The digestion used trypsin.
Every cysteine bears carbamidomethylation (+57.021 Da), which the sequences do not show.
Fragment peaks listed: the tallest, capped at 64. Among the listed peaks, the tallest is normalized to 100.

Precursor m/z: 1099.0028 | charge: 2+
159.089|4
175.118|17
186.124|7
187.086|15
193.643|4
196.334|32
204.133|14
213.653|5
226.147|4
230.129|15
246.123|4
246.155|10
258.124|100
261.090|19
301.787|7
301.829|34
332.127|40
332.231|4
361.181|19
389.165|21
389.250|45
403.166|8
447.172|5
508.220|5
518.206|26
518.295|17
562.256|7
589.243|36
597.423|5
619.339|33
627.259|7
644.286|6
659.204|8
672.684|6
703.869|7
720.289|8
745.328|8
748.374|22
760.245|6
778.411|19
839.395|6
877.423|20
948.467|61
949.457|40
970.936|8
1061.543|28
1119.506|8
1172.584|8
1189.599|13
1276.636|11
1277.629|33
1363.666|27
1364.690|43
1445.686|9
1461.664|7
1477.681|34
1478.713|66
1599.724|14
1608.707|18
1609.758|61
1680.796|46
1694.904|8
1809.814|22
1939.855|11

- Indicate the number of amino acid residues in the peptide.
  Its length is 20 residues.

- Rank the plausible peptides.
  1. AWMEAMNSSQIAEETEGKGK 99%

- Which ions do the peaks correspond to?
  b(2) 258.124; y(9) 948.467; y(4) 389.250; int MEA 332.127; b(5) 589.243; y(6) 619.339; y(10) 1061.543; y(13) 1363.666; b(4) 518.206; y(7) 748.374; b(3) 389.165; y(8) 877.423; int ME 261.090; y(5) 518.295; a(2) 230.129; y(2) 204.133; y(11) 1189.599; y(18) 1939.855; y(12) 1276.636; y(11)-NH3 1172.584; b(6) 720.289; y(2)-H2O 186.124; int WME 447.172; y(3) 332.231; immonium W 159.089